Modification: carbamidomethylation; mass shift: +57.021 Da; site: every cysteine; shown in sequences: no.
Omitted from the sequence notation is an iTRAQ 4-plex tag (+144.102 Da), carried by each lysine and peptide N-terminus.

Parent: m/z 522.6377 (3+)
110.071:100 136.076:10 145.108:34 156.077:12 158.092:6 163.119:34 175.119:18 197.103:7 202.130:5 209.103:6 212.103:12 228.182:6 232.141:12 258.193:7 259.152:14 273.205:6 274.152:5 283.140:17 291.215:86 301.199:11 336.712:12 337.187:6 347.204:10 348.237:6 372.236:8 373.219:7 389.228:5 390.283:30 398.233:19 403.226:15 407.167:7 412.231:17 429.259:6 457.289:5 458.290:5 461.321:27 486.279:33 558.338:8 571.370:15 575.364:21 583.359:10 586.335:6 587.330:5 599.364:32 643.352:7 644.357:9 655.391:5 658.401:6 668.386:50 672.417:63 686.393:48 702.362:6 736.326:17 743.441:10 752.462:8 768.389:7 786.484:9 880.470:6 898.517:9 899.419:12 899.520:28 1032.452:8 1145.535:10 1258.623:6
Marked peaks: immonium H = 110.07, cleaved tag = 145.11, HA internal = 209.10, PN internal = 212.10, b1 = 259.15, y1-H2O = 273.21, APN internal = 283.14, y1 = 291.22, y5 2+ = 336.71, b2 = 372.24, y2 = 390.28, b7-H2O 2+ = 403.23, b7 2+ = 412.23, b3 = 429.26, y3 = 461.32, b4 = 486.28, y4-NH3 = 558.34, a5 = 571.37, y4 = 575.36, b5 = 599.36, y5-NH3 = 655.39, a6 = 658.40, b6-H2O = 668.39, y5 = 672.42, b6 = 686.39
Peptide: NLGGISHAPNAVK, probability 99%
Chemical formula: C63[13C]6H116N20[15N]2O19
Intensity explained: 64%
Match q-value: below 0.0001
Protein: Gamma-glutamyl hydrolase (Ggh, Q9Z0L8)
Residues: 253-265
Residues the ladder does not order: none

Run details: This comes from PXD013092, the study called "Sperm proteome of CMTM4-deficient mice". Organism: Mus musculus. Experimental condition: material: sperm; itraq mix: Cmtm4 knockout and wild type. Digested with trypsin. Instrument of acquisition: Q Exactive.